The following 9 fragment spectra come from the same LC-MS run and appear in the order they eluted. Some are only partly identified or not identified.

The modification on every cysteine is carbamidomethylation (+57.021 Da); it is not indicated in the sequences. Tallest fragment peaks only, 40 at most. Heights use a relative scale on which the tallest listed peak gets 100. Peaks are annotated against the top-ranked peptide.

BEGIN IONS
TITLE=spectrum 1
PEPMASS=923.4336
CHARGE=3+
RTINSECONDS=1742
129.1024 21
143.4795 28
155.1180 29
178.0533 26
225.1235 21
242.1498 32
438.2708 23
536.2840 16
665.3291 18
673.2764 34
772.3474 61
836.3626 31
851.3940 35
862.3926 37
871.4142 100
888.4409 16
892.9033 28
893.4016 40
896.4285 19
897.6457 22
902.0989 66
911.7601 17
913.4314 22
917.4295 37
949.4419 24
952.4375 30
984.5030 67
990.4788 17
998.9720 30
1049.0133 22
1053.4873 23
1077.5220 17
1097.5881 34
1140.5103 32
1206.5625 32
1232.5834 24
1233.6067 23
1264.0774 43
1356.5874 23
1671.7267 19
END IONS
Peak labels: 536.28 is y4; 665.33 is y5; 851.39 is y7; 952.44 is y8; 1053.49 is y9; 1140.51 is y10; 1356.59 is y12; 1671.73 is y15; 836.36 is y15^2; 892.90 is y16^2; 949.44 is y17^2; 998.97 is y18^2; 1206.56 is y22^2; 1264.08 is y23^2; 242.15 is b2; 673.28 is b6; 772.35 is b7; 871.41 is b8; 984.50 is b9; 1097.59 is b10; 129.10 is y1-H2O; 888.44 is y8-CH4SO; 990.48 is y18-NH3^2; 225.12 is b2-NH3; 902.10 is precursor-CH4SO^3; 917.43 is precursor-H2O^3; 893.40 is y16^2 M+1
Sequence: (+26.02)-SKDSNDVVILNSNSESTTGEENKM(+15.99)K
Confidence in the match: moderate
Other possibilities: none found

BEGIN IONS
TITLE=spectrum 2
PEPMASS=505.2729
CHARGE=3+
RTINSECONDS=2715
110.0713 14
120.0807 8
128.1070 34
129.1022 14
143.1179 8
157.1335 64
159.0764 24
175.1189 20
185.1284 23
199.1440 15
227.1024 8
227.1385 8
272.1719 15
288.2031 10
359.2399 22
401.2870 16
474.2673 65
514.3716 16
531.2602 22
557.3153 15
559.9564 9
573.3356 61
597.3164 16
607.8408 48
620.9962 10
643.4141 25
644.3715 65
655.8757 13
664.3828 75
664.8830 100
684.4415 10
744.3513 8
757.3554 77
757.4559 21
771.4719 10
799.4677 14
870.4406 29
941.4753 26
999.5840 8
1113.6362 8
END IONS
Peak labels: no ion series assigned
Sequence: no peptide assigned

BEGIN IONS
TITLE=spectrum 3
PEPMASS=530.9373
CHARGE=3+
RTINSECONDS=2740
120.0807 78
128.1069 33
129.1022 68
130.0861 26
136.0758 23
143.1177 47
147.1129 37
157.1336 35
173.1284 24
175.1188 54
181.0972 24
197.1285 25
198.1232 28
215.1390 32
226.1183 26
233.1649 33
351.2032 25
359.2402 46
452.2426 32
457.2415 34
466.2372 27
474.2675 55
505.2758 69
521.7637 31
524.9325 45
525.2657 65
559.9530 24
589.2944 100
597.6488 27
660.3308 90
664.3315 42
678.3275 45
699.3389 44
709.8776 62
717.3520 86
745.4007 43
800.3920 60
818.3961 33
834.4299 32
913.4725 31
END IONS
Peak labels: no ion series assigned
Sequence: unknown

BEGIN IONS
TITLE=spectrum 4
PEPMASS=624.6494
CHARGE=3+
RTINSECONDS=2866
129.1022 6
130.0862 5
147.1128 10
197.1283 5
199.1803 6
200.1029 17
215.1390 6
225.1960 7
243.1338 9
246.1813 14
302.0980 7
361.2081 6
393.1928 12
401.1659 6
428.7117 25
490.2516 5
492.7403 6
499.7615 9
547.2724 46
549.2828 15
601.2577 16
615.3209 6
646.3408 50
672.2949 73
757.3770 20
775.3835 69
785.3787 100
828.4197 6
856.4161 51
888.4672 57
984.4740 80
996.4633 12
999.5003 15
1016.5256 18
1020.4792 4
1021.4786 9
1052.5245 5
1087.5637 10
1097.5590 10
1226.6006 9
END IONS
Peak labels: 147.11 is y1; 246.18 is y2; 361.21 is y3; 490.25 is y4; 547.27 is y5; 646.34 is y6; 775.38 is y7; 888.47 is y8; 1016.53 is y9; 1087.56 is y10; 601.26 is b5; 672.29 is b6; 785.38 is b7; 393.19 is b7^2; 856.42 is b8; 428.71 is b8^2; 984.47 is b9; 492.74 is b9^2; 1097.56 is b10; 549.28 is b10^2; 1226.60 is b11; 129.10 is y1-H2O; 130.09 is y1-NH3; 757.38 is y7-H2O; 999.50 is y9-NH3; 499.76 is y9-H2O^2; 828.42 is a8; 200.10 is int AQ; 215.14 is int LE-CO; 243.13 is int LE; 302.10 is int GED; 401.17 is int VGED
Sequence: (+42.01)-RSEADALAQLEVGEDVK
Confidence in the match: weak
Other possibilities: none found

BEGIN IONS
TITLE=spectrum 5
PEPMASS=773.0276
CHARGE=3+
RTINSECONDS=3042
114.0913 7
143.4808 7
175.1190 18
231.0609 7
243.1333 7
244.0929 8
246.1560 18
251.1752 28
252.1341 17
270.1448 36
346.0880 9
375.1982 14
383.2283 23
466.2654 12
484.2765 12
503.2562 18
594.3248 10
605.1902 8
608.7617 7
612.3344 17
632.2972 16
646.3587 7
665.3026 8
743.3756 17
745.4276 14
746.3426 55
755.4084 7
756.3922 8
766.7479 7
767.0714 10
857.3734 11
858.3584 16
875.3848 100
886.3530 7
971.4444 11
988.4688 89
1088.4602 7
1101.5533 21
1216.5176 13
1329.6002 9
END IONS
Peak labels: 175.12 is y1; 246.16 is y2; 375.20 is y3; 503.26 is y4; 252.13 is y4^2; 632.30 is y5; 746.34 is y6; 875.38 is y7; 988.47 is y8; 1101.55 is y9; 270.14 is b2; 383.23 is b3; 484.28 is b4; 612.33 is b5; 743.38 is b6; 1088.46 is b9; 1216.52 is b10; 1329.60 is b11; 857.37 is y7-H2O; 858.36 is y7-NH3; 971.44 is y8-NH3; 466.27 is b4-H2O; 594.32 is b5-H2O; 114.09 is a1; 231.06 is int DD; 243.13 is int LE; 244.09 is int DQ; 346.09 is int DDD
Sequence: (+42.01)-VQLTQMDDDQLLENEQEAR
Confidence in the match: strong
Other possibilities: none found
PTMs: acetylation on the N-terminus; Molecular formula: C94H153N27O39S; Bonds covered: 15 of 18; Species: Caenorhabditis elegans

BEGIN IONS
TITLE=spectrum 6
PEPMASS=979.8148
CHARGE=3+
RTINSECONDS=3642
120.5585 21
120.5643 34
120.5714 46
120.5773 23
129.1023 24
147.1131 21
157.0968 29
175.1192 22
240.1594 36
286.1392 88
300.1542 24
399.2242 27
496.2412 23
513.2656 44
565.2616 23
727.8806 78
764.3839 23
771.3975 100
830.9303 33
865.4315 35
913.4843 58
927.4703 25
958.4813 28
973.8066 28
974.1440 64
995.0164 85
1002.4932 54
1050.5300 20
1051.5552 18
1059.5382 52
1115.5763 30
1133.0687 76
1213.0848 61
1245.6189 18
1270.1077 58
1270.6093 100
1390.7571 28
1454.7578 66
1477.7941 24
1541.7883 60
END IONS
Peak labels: 147.11 is y1; 764.38 is y6; 865.43 is y7; 1002.49 is y8; 1115.58 is y9; 1454.76 is y12; 727.88 is y12^2; 1541.79 is y13; 771.40 is y13^2; 129.10 is y1-H2O; 1390.76 is y12-CH4SO; 1477.79 is y13-CH4SO; 958.48 is precursor-CH4SO^3; 973.81 is precursor-H2O^3; 974.14 is precursor-NH3^3; 286.14 is int VGE; 300.15 is int GEL; 399.22 is int VGEL
Sequence: KVGELNCFEYK(+27.99)SPLEIHTIEDM(+15.99)IK
Confidence in the match: very weak
Other possibilities: K(+27.99)VGELNCFEYKSPLEIHTIEDM(+15.99)IK [very weak]; (+27.99)-KVGELNCFEYKSPLEIHTIEDM(+15.99)IK [very weak]
Same sequence; the site is what is uncertain.

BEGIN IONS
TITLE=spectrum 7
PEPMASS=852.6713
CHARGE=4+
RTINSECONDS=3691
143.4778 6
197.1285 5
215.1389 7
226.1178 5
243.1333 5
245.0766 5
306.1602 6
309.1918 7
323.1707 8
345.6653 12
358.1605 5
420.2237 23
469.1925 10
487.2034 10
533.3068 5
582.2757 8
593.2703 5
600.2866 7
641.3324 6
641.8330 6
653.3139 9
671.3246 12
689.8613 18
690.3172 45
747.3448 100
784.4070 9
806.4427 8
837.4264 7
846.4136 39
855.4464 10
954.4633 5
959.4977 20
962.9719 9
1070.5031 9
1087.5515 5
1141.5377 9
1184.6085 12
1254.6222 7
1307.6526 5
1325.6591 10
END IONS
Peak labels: no ion series assigned
Sequence: unknown

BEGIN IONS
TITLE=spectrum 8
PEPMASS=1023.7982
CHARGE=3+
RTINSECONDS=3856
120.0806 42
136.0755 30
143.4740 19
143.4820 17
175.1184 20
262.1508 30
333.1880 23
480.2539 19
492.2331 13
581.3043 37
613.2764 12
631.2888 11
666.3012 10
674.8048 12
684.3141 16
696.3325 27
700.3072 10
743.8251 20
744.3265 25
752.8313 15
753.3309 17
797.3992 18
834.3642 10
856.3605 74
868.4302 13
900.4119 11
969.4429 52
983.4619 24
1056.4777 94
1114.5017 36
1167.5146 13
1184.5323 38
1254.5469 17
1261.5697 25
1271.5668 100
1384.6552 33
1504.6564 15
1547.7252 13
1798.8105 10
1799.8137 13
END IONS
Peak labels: 175.12 is y1; 262.15 is y2; 333.19 is y3; 480.25 is y4; 581.30 is y5; 696.33 is y6; 856.36 is y7; 969.44 is y8; 1056.48 is y9; 1184.53 is y10; 1271.57 is y11; 1384.66 is y12; 1547.73 is y13; 613.28 is b5; 684.31 is b6; 797.40 is b7; 868.43 is b8; 983.46 is b9; 492.23 is b9^2; 1114.50 is b10; 1261.57 is b11; 631.29 is b11^2; 674.80 is b12^2; 1798.81 is b16; 1167.51 is y10-NH3; 1254.55 is y11-NH3; 666.30 is b6-H2O; 1504.66 is b14-H2O; 752.83 is b14-H2O^2; 834.36 is b15-H2O^2; 120.08 is imm. F; 136.08 is imm. Y; 753.33 is b14-H2O^2 M+1; 1799.81 is b16 M+1
Sequence: (+43.01)-MSTLHALADMFSSSYLSQSLCDTFASR
Confidence in the match: weak
Other possibilities: none found

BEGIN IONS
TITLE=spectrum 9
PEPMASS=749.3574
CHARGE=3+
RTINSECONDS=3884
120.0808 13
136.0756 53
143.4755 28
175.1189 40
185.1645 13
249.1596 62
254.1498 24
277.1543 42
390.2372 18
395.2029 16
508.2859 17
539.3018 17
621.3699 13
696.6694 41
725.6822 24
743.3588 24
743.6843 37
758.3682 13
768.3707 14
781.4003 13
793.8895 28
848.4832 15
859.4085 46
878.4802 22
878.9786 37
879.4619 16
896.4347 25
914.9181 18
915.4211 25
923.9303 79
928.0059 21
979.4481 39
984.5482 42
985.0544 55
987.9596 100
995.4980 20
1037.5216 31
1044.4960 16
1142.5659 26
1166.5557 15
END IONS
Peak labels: 175.12 is y1; 395.20 is y3; 508.29 is y4; 621.37 is y5; 781.40 is y6; 1037.52 is y9; 758.37 is y13^2; 793.89 is y14^2; 859.41 is y15^2; 923.93 is y16^2; 987.96 is y17^2; 1044.50 is y18^2; 696.67 is y18^3; 725.68 is y19^3; 914.92 is y16-H2O^2; 915.42 is y16-NH3^2; 979.45 is y17-NH3^2; 254.15 is b3-H2O; 743.36 is precursor-H2O^3; 743.68 is precursor-NH3^3; 136.08 is imm. Y
Sequence: ASIQEMAVVLEGAQCIIGYR and a calcium ion in place of two protons (+37.947 Da), position not fixed by the fragments
Confidence in the match: strong
Other possibilities: none found
Species: Caenorhabditis elegans

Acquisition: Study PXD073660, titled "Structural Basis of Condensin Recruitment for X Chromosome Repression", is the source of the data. Sample: Caenorhabditis elegans. Recombinant proteins cross-linked with 0.5 mM BS3, cross-linked bands excised from SDS-PAGE, in-gel trypsin digest; Vanquish Neo with 50 cm µPAC Neo column, 60 min gradient; Orbitrap Ascend DDA, stepped HCD. Protease: trypsin. Tandem mass spectra were obtained on Orbitrap Ascend.